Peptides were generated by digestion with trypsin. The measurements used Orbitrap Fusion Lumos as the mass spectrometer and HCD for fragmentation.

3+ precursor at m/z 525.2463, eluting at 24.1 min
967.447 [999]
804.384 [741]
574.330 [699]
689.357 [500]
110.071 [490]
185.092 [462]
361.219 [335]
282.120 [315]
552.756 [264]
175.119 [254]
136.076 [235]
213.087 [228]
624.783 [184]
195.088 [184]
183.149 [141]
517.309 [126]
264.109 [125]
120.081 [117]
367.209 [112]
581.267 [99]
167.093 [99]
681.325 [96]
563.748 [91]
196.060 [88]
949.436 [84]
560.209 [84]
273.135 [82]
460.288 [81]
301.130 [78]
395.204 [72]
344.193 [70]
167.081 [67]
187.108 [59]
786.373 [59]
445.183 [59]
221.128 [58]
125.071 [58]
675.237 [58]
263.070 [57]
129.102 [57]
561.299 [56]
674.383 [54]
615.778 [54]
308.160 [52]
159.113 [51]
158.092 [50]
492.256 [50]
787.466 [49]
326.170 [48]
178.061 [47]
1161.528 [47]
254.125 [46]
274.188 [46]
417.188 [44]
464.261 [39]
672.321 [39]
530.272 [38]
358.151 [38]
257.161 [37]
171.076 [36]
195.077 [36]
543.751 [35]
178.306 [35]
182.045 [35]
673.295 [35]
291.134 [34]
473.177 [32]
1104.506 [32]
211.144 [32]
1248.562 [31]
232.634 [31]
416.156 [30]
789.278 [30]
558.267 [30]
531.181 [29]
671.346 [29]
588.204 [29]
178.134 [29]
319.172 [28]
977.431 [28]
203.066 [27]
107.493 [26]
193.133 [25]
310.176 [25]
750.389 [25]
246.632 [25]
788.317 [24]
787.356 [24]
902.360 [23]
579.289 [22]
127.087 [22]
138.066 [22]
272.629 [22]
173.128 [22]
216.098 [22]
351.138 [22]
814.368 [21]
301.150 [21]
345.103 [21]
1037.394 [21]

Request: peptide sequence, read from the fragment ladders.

Precursor record: m/z 525.2463 | charge 3+ | neutral mass 1572.717 Da.

y-ion series, C-terminus onward, starting at 19.018 (water plus a proton):
y1 175.119: +156.101 = R
y2 274.188: +99.069 = V
y3 361.219: +87.031 = S
y4 460.288: +99.069 = V
y5 517.309: +57.021 = G
y6 574.330: +57.021 = G
y7 689.357: +115.027 = D
y8 804.384: +115.027 = D
y9 967.447: +163.063 = Y
y10 1104.506: +137.059 = H
y11 1161.528: +57.022 = G
y12 1248.562: +87.034 = S
Delta mass, final y ion to intact peptide (MH+): 325.16 = a gap that this step does not resolve

b ions: N-terminus first, starting mass one proton (1.007):
b2 213.087: +212.080 = a gap that could be D + P
b3 326.170: +113.083 = L/I

Partial sequence: [212.080]LSGHYDDGGVSVR. Any L could be I.

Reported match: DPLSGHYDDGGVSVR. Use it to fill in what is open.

212.080 Da is DP, whose residues add up to 212.080.
Peptide mass: 1572.717 Da (calculated).

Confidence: 0.99
Peak identities: 110.071 = imm. H, 136.076 = imm. Y, 158.092 = y1-NH3, 159.113 = internal VS-CO, 167.093 = internal GH-CO, 175.119 = y1, 183.149 = internal PL-CO, 185.092 = a2, 187.108 = internal VS, 195.077 = b2-H2O, 195.088 = internal GH, 211.144 = internal PL, 213.087 = b2, 257.161 = y2-NH3, 264.109 = internal SGH-H2O, 273.135 = internal HY-CO, 274.188 = y2, 282.120 = internal SGH, 301.130 = internal HY, 301.150 = internal GGVS, 308.160 = b3-H2O, 326.170 = b3, 344.193 = y3-NH3, 345.103 = internal DDGG, 358.151 = internal GHY, 361.219 = y3, 395.204 = internal LSGH, 416.156 = internal HYD, 445.183 = internal SGHY, 460.288 = y4, 473.177 = internal GHYD, 492.256 = internal PLSGH, 517.309 = y5, 531.181 = internal HYDD, 543.751 = y10-H2O++, 552.756 = y10++, 574.330 = y6, 581.267 = y11++, 615.778 = y12-H2O++, 624.783 = y12++, 671.346 = y7-H2O, 681.325 = y13++, 689.357 = y7, 786.373 = y8-H2O, 787.356 = y8-NH3, 804.384 = y8, 949.436 = y9-H2O, 967.447 = y9, 1104.506 = y10, 1161.528 = y11, 1248.562 = y12